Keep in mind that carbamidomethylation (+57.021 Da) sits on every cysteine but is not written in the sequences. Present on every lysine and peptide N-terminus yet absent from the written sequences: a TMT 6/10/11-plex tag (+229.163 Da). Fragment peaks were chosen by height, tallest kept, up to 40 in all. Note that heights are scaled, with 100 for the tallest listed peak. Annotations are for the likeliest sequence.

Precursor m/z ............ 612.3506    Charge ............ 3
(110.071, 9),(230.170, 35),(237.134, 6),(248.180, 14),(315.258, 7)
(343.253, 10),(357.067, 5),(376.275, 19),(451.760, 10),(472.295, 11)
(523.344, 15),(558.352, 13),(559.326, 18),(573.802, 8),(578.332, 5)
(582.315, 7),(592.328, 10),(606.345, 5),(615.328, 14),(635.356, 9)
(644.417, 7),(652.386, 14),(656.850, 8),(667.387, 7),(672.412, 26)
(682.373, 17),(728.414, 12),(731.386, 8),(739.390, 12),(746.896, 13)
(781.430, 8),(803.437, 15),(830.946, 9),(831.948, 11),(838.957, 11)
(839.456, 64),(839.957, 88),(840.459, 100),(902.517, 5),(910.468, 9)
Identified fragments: 376.275 (y1 +K) | 523.344 (y2 +F) | 652.386 (y3 +E) | 781.430 (y4 +E) | 910.468 (y5 +E) | 582.315 (y7++ +PR) | 682.373 (y9++ +SI) | 746.896 (y10++ +E) | 343.253 (b1 +L) | 472.295 (b2 +E) | 559.326 (b3 +S) | 672.412 (b4 +I) | 592.328 (b8++) | 656.850 (b9++ +E) | 635.356 (y3-NH3) | 573.802 (y7-NH3++) | 315.258 (a1) | 644.417 (a4) | 606.345 (parent-H2O+++) | 230.170 (intact tag)
Possible identities: {"LESIPREEEFK": 0.90}
Modified residues: only the fixed ones
Formula: C77[13C]8H137N17[15N]2O25
Theoretical neutral mass: 1834.0242 Da
Precursor mass error: +3.1 ppm
Source protein: PWWP domain-containing protein (CTHT_0009460, G0S0B8)
Protein's organism: Chaetomium thermophilum
Residues whose order the peaks leave open: P5-R6

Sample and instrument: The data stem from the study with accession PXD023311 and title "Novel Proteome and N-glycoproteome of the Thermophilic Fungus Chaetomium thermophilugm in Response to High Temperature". Taxonomy: Thermochaetoides thermophila. The enzyme used for digestion was trypsin. For these measurements the instrument was Q Exactive Plus and fragmentation was done by HCD.